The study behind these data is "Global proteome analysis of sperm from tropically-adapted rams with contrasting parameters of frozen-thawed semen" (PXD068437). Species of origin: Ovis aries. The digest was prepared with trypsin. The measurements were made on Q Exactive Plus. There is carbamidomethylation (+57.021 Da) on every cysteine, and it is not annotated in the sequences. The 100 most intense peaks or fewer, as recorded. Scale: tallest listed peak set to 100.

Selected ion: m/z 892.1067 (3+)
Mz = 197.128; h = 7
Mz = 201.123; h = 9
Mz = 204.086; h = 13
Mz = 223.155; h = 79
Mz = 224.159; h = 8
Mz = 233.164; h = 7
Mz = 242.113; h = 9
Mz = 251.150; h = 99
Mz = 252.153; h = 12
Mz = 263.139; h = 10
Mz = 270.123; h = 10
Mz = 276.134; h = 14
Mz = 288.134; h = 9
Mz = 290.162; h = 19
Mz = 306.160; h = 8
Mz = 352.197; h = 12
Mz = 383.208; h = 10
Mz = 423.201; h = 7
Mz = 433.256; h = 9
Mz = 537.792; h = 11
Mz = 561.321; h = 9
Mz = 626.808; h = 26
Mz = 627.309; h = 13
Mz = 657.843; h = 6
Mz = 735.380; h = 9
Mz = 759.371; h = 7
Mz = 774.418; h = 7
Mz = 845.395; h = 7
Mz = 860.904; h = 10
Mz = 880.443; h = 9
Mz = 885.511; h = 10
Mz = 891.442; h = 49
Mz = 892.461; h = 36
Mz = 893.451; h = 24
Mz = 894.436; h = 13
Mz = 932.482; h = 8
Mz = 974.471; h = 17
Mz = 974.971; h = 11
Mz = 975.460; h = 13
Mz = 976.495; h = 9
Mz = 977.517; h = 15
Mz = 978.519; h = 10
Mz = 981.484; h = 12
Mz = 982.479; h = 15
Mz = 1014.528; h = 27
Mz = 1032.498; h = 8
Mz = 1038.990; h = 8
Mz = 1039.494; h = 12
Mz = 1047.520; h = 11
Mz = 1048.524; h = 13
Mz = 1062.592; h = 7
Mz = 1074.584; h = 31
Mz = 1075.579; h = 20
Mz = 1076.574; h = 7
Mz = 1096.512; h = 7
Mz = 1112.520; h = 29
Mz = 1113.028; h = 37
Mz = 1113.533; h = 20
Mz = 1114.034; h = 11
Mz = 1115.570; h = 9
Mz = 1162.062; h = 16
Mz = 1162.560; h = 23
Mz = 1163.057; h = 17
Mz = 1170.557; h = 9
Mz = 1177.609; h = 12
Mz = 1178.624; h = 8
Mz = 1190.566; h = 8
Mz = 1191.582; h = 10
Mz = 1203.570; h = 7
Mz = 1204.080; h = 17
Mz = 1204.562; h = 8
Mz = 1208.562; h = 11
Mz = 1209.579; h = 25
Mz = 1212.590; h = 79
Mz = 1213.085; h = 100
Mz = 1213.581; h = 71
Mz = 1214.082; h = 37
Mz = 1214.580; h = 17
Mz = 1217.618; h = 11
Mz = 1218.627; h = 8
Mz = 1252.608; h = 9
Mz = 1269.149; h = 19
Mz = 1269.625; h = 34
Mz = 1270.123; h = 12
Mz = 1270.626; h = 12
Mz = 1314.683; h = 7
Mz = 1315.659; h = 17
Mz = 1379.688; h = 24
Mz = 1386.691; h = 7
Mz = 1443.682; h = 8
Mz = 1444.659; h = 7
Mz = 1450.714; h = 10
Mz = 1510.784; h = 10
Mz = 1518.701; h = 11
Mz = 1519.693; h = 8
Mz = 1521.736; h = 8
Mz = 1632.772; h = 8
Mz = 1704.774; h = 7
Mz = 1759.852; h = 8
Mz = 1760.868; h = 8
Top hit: HLTVFENLANPADRDQYELLCR
How sure: firm
Lower-ranked matches: none
Chemical formula: C116H180N34O37S; Calculated mass: 2673.2969 Da; Mass error: +0.5 ppm; Share of listed intensity explained: 51%; Backbone bonds with an ion: 10 of 21; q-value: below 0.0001; Residues whose order the peaks leave open: H1-L2, N7-L8, A9-D13, Q16-E18, L19-R22
Annotation: 201.123 internal TV | 223.155 a2 | 224.159 a2 isotope | 251.150 b2 | 252.153 b2 isotope | 352.197 b3 | 433.256 b4-H2O | 561.321 y4 | 626.808 y9^2 | 627.309 y9^2 isotope | 759.371 y12-H2O^2 | 860.904 y14^2 | 974.471 y16^2 | 974.971 y16^2 isotope | 981.484 y7 | 982.479 y7 isotope | 1038.990 y17^2 | 1039.494 y17^2 isotope | 1096.512 y8 | 1112.520 y18^2 | 1113.028 y18^2 isotope | 1113.533 y18^2 2nd isotope | 1114.034 y18^2 3rd isotope | 1162.062 y19^2 | 1162.560 y19^2 isotope | 1163.057 y19^2 2nd isotope | 1203.570 y20-H2O^2 | 1204.080 y20-NH3^2 | 1212.590 y20^2 | 1213.085 y20^2 isotope | 1213.581 y20^2 2nd isotope | 1214.082 y20^2 3rd isotope | 1252.608 y9 | 1518.701 y12-NH3 | 1519.693 y12-NH3 isotope